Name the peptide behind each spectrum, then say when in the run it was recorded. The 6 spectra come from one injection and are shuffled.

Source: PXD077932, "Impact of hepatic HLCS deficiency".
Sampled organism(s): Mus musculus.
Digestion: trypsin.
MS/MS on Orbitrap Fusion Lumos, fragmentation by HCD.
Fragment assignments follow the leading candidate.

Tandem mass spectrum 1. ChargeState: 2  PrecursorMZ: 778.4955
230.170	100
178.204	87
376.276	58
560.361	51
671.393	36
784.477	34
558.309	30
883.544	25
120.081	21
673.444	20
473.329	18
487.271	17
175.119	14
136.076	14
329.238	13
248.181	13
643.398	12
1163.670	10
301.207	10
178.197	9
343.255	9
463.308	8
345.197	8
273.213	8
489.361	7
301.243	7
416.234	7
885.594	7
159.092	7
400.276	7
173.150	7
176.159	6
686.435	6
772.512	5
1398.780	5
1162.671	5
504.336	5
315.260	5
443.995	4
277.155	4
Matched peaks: 376.276 = y1; 463.308 = y2; 560.361 = y3; 673.444 = y4; 772.512 = y5; 885.594 = y6; 345.197 = b1; 416.234 = b2; 487.271 = b3; 558.309 = b4; 671.393 = b5; 784.477 = b6; 883.544 = b7; 643.398 = a5; 230.170 = intact tag
Top hit: [TMT6plex]-DAAAILVLPSK[TMT6plex]
Match probability: 99%
Eluted at 63.7 min

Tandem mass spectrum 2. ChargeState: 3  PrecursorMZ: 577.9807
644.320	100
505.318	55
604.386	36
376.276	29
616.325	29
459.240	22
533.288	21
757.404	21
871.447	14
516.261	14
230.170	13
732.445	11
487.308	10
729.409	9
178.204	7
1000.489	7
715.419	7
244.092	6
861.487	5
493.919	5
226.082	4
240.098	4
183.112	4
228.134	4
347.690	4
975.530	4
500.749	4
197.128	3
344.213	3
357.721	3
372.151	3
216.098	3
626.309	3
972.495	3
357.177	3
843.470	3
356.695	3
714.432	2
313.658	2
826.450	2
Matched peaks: 376.276 = y1; 505.318 = y2; 604.386 = y3; 732.445 = y4; 861.487 = y5; 975.530 = y6; 344.213 = b2; 459.240 = b3; 516.261 = b4; 644.320 = b5; 757.404 = b6; 871.447 = b7; 1000.489 = b8; 487.308 = y2-H2O; 714.432 = y4-H2O; 715.419 = y4-NH3; 357.721 = y4-H2O^2; 843.470 = y5-H2O; 626.309 = b5-H2O; 616.325 = a5; 729.409 = a6; 972.495 = a8; 216.098 = internal-NE-CO; 226.082 = internal-NE-H2O; 228.134 = internal-IN; 244.092 = internal-NE; 357.177 = internal-INE; 372.151 = internal-NEQ; 230.170 = intact tag
Top hit: [TMT6plex]-GGDGQINEQVEK[TMT6plex]
Match probability: 99%
Eluted at 35.5 min

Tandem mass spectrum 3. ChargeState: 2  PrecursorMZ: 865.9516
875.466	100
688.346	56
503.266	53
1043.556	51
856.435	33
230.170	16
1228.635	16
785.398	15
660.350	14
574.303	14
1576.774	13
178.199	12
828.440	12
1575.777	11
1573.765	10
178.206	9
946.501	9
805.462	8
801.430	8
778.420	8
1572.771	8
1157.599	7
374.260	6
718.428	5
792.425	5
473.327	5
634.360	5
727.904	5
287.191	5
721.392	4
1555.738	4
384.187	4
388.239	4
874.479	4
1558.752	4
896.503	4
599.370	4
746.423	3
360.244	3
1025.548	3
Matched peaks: 634.360 = y3; 721.392 = y4; 778.420 = y5; 875.466 = y6; 946.501 = y7; 1043.556 = y8; 1157.599 = y9; 1228.635 = y10; 287.191 = b1; 388.239 = b2; 503.266 = b3; 574.303 = b4; 688.346 = b5; 785.398 = b6; 856.435 = b7; 727.904 = b11^2; 792.425 = b12^2; 1025.548 = y8-H2O; 360.244 = a2; 660.350 = a5; 828.440 = a7; 599.370 = internal-PGSK[TMT6plex]; 230.170 = intact tag
Top hit: [TMT6plex]-GTDANPAPGSK[TMT6plex]EE
Match probability: 99%
Eluted at 26.6 min

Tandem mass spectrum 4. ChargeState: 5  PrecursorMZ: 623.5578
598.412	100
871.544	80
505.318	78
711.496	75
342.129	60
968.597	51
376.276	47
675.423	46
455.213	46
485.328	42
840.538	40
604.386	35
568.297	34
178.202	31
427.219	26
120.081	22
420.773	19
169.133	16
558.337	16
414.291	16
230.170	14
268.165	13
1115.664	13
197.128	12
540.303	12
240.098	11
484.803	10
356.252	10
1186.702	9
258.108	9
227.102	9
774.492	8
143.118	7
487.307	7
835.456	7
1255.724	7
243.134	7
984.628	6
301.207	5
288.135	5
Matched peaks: 376.276 = y1; 505.318 = y2; 604.386 = y3; 675.423 = y4; 774.492 = y5; 871.544 = y6; 984.628 = y7; 301.207 = b1; 414.291 = b2; 485.328 = b3; 598.412 = b4; 711.496 = b5; 840.538 = b6; 968.597 = b7; 1115.664 = b8; 1186.702 = b9; 487.307 = y2-H2O; 1255.724 = b10-H2O; 169.133 = internal-PV-CO; 197.128 = internal-PV; 227.102 = internal-PE; 240.098 = internal-EQ-H2O; 243.134 = internal-LE; 258.108 = internal-EQ; 268.165 = internal-GIP; 342.129 = internal-PED; 455.213 = internal-IPED; 568.297 = internal-PEDII; 120.081 = F immonium; 230.170 = intact tag
Top hit: [TMT6plex]-AIALLEQFASMTGIPEDIIPVAVEK[TMT6plex]
Match probability: 99%
Eluted at 82.1 min

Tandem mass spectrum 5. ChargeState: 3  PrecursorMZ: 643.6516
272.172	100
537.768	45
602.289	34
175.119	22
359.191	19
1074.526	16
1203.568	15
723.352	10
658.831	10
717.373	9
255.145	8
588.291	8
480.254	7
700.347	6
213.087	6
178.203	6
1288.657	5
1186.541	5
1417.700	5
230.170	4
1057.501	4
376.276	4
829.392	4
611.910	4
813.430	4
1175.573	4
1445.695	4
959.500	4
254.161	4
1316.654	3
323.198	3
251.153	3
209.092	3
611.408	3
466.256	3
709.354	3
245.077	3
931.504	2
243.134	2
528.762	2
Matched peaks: 175.119 = y1; 272.172 = y2; 251.153 = b2^2; 717.373 = b4; 359.191 = b4^2; 959.500 = b6; 480.254 = b6^2; 1074.526 = b7; 537.768 = b7^2; 1203.568 = b8; 602.289 = b8^2; 1316.654 = b9; 658.831 = b9^2; 1445.695 = b10; 723.352 = b10^2; 829.392 = b12^2; 254.161 = y2-H2O; 255.145 = y2-NH3; 709.354 = y6-NH3; 700.347 = b4-NH3; 813.430 = b5-NH3; 1057.501 = b7-NH3; 528.762 = b7-H2O^2; 1186.541 = b8-NH3; 931.504 = a6; 1175.573 = a8; 1288.657 = a9; 1417.700 = a10; 213.087 = internal-PD; 243.134 = internal-LE; 245.077 = internal-ED; 230.170 = intact tag
Top hit: [TMT6plex]-RDTDLEDELEPDPR
Match probability: 99%
Eluted at 49.6 min

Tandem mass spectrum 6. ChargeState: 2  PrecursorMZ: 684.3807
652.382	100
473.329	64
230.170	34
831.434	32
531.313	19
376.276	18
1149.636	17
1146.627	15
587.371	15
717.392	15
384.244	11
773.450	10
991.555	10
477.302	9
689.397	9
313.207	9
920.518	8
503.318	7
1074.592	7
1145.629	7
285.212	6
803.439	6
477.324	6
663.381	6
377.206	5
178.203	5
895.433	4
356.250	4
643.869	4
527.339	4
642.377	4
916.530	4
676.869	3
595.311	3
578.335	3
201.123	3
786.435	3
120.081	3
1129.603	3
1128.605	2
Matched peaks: 376.276 = y1; 473.329 = y2; 587.371 = y3; 773.450 = y4; 920.518 = y5; 991.555 = y6; 377.206 = b1; 595.311 = b3; 895.433 = b5; 384.244 = b2-CH4SO; 531.313 = b3-CH4SO; 717.392 = b4-CH4SO; 831.434 = b5-CH4SO; 652.382 = parent-CH4SO^2; 120.081 = F immonium; 230.170 = intact tag
Top hit: [TMT6plex]-M[Oxidation]AFWNPK[TMT6plex]
Match probability: 99%
Eluted at 56.1 min